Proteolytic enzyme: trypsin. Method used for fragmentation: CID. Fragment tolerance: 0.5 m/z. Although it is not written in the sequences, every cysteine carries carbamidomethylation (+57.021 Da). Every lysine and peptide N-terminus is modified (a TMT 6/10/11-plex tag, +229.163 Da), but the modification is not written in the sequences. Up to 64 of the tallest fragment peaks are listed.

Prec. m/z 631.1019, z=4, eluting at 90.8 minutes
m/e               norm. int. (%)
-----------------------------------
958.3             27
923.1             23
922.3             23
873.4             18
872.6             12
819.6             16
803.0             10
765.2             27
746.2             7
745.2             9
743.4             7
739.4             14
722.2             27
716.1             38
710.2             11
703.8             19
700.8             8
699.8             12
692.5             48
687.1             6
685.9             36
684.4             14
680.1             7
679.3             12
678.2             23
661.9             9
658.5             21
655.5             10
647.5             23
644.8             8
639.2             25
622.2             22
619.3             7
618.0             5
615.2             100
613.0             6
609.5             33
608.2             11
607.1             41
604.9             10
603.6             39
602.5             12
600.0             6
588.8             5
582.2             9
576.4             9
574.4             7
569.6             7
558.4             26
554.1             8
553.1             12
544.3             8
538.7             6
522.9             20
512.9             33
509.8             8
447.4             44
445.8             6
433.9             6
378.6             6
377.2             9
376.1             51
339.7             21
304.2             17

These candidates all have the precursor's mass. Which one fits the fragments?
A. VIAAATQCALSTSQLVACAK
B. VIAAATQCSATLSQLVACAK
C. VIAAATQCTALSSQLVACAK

The peptide is VIAAATQCALSTSQLVACAK (A). The b and y ion matches total 16 for A, 14 for B and 13 for C.

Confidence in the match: 99%
Annotation:
- y3²⁺, 304.2
- y4²⁺, 339.7
- y1, 376.1
- y1 13C, 377.2
- y6²⁺, 445.8
- y2, 447.4
- y7²⁺, 509.8
- y8²⁺, 553.1
- y3, 607.1
- y3 13C, 608.2
- b10²⁺, 615.2
- y10²⁺, 647.5
- b11²⁺, 658.5
- y4, 678.2
- y4 13C, 679.3
- b12-H2O²⁺, 699.8
- y11²⁺, 703.8
- y12²⁺, 739.4
- b13-H2O²⁺, 743.4
- y13²⁺, 819.6
- y6-NH3 or b15²⁺, 873.4
- b16²⁺, 922.3